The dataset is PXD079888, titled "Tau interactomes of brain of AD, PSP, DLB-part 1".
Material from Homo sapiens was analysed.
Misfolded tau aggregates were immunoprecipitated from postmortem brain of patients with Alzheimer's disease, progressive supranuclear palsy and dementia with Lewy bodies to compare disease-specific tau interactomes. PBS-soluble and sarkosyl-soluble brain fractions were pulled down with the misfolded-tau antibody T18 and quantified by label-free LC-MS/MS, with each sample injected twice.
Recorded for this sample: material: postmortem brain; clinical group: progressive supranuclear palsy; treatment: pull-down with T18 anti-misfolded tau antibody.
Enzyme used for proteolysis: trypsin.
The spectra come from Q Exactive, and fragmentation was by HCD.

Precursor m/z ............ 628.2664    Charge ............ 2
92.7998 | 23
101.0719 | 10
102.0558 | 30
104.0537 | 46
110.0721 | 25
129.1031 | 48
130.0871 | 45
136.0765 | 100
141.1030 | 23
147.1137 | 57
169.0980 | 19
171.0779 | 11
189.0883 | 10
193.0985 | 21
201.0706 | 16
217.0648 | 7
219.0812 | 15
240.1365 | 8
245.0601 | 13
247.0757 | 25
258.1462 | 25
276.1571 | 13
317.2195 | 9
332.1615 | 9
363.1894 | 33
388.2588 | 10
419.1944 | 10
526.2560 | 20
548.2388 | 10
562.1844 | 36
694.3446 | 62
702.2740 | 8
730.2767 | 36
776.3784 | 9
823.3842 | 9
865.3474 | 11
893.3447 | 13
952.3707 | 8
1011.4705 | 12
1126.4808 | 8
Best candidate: M[Oxidation]D[Dehydrated]STEPAYSEK
Estimated confidence: 0.90
Modifications: oxidation on M1 and dehydration on D2 | Molecular formula: C52H78N12O22S | Calculated monoisotopic mass: 1254.5074 Da | Matched intensity: 78% | Bond coverage: 7 of 10 | From protein: Elongation factor 1-alpha 2 (EEF1A2, Q05639) | Location: 155-165 | Species: Homo sapiens | Precursor neutral mass: 1254.518 Da
Peak labels: y1 +K at 147.1137, y2 +E at 276.1571, y3 +S at 363.1894, y4 +Y at 526.2560, y6 +PA at 694.3446, y7 +E at 823.3842, y9 +ST at 1011.4705, b2 +M[Oxidation]D[Dehydrated] at 245.0601, b5 +STE at 562.1844, b7 +PA at 730.2767, b8 +Y at 893.3447, y1-H2O at 129.1031, y1-NH3 at 130.0871, y2-H2O at 258.1462, a2 at 217.0648, a8 at 865.3474, int PA-CO at 141.1030, int PA at 169.0980, int ST-H2O at 171.0779, int ST at 189.0883, int PAY at 332.1615, int PAYS at 419.1944, int PAYSE at 548.2388, immonium E at 102.0558, immonium M at 104.0537, immonium Y at 136.0765